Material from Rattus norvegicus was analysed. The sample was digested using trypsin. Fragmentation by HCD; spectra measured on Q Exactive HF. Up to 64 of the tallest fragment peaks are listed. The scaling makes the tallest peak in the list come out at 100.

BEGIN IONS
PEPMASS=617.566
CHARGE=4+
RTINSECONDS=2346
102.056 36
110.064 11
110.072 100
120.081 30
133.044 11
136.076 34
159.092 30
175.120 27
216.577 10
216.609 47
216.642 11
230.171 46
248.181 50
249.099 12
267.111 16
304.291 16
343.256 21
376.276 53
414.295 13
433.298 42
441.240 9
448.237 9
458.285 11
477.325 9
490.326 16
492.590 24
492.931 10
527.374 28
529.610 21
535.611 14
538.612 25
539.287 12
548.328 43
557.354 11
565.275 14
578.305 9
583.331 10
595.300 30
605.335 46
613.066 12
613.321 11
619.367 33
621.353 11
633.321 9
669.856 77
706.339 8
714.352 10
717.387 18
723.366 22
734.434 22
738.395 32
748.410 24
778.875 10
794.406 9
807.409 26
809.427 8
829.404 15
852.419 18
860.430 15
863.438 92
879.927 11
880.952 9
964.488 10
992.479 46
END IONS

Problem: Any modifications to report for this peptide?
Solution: Yes. The peptide carries the following: a TMT 6/10/11-plex tag on the N-terminus, a TMT 6/10/11-plex tag on K9 and carbamidomethylation on C13.

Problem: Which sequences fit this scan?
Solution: (+229.16)-LFEEDEHEK(+229.16)EQFC(+57.02)IR
P(correct): 99%

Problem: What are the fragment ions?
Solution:
175.120 → y1
448.237 → y3
595.300 → y4
723.366 → y5
852.419 → y6
605.335 → y7^2+
669.856 → y8^2+
738.395 → y9^2+
492.590 → y9^3+
535.611 → y10^3+
860.430 → y11^2+
343.256 → b1
490.326 → b2
619.367 → b3
748.410 → b4
863.438 → b5
992.479 → b6
565.275 → b7^2+
539.287 → b9^3+
706.339 → y5-NH3
794.406 → y10-NH3^2+
964.488 → a6
613.066 → parent-H2O^4+
249.099 → int. EH-H2O
267.111 → int. EH
102.056 → imm E
110.072 → imm H
120.081 → imm F
133.044 → imm C(cam)
230.171 → whole tag
613.321 → parent-H2O^4+ M+1